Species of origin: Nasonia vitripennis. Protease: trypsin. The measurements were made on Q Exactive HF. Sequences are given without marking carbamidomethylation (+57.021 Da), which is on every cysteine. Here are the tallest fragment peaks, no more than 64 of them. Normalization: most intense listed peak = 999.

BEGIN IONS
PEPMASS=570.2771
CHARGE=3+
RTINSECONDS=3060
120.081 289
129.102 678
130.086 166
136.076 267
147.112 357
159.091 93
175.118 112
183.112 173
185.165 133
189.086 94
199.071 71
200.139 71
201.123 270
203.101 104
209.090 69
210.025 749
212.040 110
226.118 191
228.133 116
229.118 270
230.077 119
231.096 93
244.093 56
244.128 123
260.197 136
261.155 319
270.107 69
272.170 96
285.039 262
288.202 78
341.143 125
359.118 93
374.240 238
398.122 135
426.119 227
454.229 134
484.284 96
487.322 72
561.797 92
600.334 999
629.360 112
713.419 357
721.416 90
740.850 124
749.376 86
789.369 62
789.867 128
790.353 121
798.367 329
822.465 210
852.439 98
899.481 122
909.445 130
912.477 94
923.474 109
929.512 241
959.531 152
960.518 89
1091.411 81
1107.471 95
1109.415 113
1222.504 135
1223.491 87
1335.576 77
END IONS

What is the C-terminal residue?
Lysine, symbol K.

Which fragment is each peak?
y1+ at 147.112; y2+ at 261.155; y3+ at 374.240; y4+ at 487.322; y6+ at 721.416; y7+ at 822.465; y8+ at 959.531; y9++ at 561.797; y12++ at 740.850; y13++ at 798.367; b2+ at 229.118; b10+ at 1222.504; b11+ at 1335.576; y1-H2O+ at 129.102; y1-NH3+ at 130.086; y2-NH3+ at 244.128; y13-H2O++ at 789.369; y13-NH3++ at 789.867; a2+ at 201.123; internal-DNE at 359.118; imm(F) at 120.081; imm(Y) at 136.076

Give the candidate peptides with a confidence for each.
IDNEDYHTSFILNK, secure, 99%

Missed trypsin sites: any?
Missed sites: 0.

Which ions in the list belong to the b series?
b2, b10 and b11.